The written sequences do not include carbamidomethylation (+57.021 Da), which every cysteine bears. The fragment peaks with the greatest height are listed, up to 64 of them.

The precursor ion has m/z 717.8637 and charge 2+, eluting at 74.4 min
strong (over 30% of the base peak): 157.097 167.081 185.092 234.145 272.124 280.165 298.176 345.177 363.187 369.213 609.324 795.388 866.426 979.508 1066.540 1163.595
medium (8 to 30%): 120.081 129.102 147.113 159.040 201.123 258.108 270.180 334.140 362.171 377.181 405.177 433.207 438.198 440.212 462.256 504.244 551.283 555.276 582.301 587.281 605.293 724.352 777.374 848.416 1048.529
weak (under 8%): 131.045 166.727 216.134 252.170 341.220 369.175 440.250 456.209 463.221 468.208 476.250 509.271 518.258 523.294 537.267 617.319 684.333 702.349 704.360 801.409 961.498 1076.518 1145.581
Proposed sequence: [+43.0058]-DLPSLAADFVESK - 99%
Elemental formula: C63H99N15O23 | Monoisotopic mass: 1433.7038 Da | Precursor error: +6.3 ppm | Matched intensity: 88% | Backbone bonds with an ion: 12 of 12 | Source protein: Albumin (ALB, P02768) | Position in protein: 325-337 | Taxon: Homo sapiens | Measured neutral mass: 1433.713 Da
Assigned peaks:
Imm-F: 120.081
y1-H2O+: 129.102
a1+: 131.045
y1+: 147.113
int PS-CO: 157.097
b1+: 159.040
int PS-H2O: 167.081
int PS: 185.092
int SL: 201.123
y2-H2O+: 216.134
y2+: 234.145
int AAD: 258.108
b2+: 272.124
int LPS-H2O: 280.165
int LPS: 298.176
int ADF: 334.140
y3-H2O+: 345.177
int DFV: 362.171
y3+: 363.187
b3+: 369.175
int PSLA: 369.213
int AADF: 405.177
int ADFV: 433.207
b4-H2O+: 438.198
int PSLAA: 440.250
b4+: 456.209
y4+: 462.256
int FVES: 463.221
b5-H2O+: 551.283
int PSLAAD: 555.276
y11++: 582.301
y5+: 609.324
y6+: 724.352
y7-H2O+: 777.374
y7+: 795.388
y8-H2O+: 848.416
y8+: 866.426
y9-H2O+: 961.498
y9+: 979.508
y10-H2O+: 1048.529
y10+: 1066.540
y11-H2O+: 1145.581
y11+: 1163.595

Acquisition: Source species: Homo sapiens. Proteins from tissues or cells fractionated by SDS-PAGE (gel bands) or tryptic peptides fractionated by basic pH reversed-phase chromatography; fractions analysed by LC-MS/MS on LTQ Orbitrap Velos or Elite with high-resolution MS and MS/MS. Sample details: clinical group: histologically normal; time: adult; material: lung; extract: basic reversed-phase peptide fractionation; method: basic reversed-phase fractionation, LTQ Orbitrap Velos; fraction: 10. Fragmented by HCD.